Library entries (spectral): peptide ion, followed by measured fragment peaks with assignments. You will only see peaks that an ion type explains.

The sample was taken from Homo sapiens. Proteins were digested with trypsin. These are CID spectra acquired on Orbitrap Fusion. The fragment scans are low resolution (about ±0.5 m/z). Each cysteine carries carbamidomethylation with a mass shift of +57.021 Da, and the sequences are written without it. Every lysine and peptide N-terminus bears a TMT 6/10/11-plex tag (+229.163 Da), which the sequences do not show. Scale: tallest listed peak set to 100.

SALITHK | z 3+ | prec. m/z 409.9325
257.18 | 52% y2++
307.83 | 25% b4++ or y3++
376.24 | 69% y1+
377.34 | 15% y1+ 13C
388.23 | 19% b2+
404.15 | 100% parent-H2O+++
426.89 | 13% b6++
513.34 | 27% y2+
514.32 | 7% y2+ 13C
614.42 | 27% y3+ or b4+
715.52 | 16% b5+
ID confidence: 0.90

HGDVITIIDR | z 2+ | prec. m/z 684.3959
273.11 | 15% y2-NH3+
367.22 | 20% b1+
539.35 | 100% b3+
540.39 | 19% b3+ 13C
617.36 | 12% y5+
638.32 | 21% b4+
675.47 | 75% parent-H2O++
751.33 | 21% b5+
811.49 | 19% y7-H2O+
812.56 | 11% y7-H2O+ 13C
829.51 | 80% y7+
830.54 | 23% y7+ 13C
944.52 | 15% y8+
947.48 | 31% b7-H2O+
948.48 | 22% b7-H2O+ 13C
1001.58 | 45% y9+
1193.70 | 49% b9+
1194.61 | 29% b9+ 13C
ID confidence: 0.95

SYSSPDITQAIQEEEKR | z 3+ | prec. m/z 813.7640
331.17 | 20% y3++
395.84 | 17% y4++
654.37 | 31% b4+
655.53 | 14% b4+ 13C
731.35 | 19% y10++
761.08 | 17% b12++
787.59 | 100% y11++
838.46 | 28% a6+
866.38 | 86% b6+
867.36 | 14% b6+ 13C
893.62 | 58% y13++
979.49 | 32% b7+
980.75 | 47% y15++
1030.57 | 25% y6-NH3+
1047.55 | 20% y6+
1062.36 | 45% y16++
1080.58 | 18% b8+
1124.22 | 28% b16-H2O++
1133.25 | 18% b16++
1143.59 | 20% y7-NH3+
1160.65 | 17% y7+
ID confidence: 0.99